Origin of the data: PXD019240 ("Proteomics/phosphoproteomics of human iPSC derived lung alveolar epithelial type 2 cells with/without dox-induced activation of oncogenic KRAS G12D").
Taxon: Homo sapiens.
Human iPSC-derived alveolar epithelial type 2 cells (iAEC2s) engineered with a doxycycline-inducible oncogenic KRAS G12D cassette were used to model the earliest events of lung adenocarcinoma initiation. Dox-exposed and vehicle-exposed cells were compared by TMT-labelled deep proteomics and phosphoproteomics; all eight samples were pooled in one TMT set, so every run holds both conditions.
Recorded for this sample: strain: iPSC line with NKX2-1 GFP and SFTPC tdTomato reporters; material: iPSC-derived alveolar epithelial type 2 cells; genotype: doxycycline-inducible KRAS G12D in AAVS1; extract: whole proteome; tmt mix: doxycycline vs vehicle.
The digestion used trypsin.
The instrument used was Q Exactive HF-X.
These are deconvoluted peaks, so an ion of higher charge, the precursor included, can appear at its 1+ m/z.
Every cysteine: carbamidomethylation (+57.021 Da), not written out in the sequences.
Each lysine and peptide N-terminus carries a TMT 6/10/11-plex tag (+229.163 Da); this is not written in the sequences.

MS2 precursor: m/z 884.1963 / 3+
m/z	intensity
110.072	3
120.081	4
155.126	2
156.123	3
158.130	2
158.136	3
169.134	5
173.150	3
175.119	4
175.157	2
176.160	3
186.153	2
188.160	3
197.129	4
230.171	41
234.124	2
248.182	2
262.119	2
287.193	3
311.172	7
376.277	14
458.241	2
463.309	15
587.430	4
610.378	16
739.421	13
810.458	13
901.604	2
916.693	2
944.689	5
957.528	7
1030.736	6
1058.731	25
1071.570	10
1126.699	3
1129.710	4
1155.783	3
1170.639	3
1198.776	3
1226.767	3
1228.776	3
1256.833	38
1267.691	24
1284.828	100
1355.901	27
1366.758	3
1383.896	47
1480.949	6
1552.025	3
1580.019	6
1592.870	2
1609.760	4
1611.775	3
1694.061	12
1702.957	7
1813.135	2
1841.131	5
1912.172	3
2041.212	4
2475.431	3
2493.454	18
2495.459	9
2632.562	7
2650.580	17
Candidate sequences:
1. KKNPEVPVNFAEFSK | firm
Elemental formula: C112[13C]16H204N24[15N]4O31
Calculated monoisotopic mass: 2649.5665 Da
Mass error: +0.2 ppm
Intensity explained: 83%
Cleavages seen: 14 of 14
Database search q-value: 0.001
From protein: High mobility group protein B3 (HMGB3, O15347)
Observed mass: 2649.567 Da
Stretches of unproven order: none
Fragment annotation: 120.081 (imm(F)); 169.134 (internal VP-CO); 197.129 (internal VP); 230.171 (whole tag); 234.124 (internal NF-CO); 262.119 (internal NF); 311.172 (internal PVN); 376.277 (y1); 458.241 (internal PVNF); 463.309 (y2); 587.430 (b1); 610.378 (y3); 739.421 (y4); 810.458 (y5); 916.693 (a2); 944.689 (b2); 957.528 (y6); 1030.736 (a3); 1058.731 (b3); 1071.570 (y7); 1155.783 (b4); 1170.639 (y8); 1256.833 (a5); 1267.691 (y9); 1284.828 (b5); 1355.901 (a6); 1366.758 (y10); 1383.896 (b6); 1480.949 (b7); 1552.025 (a8); 1580.019 (b8); 1592.870 (y12); 1694.061 (b9); 1813.135 (a10); 1841.131 (b10); 1912.172 (b11); 2041.212 (b12); 2650.580 (parent)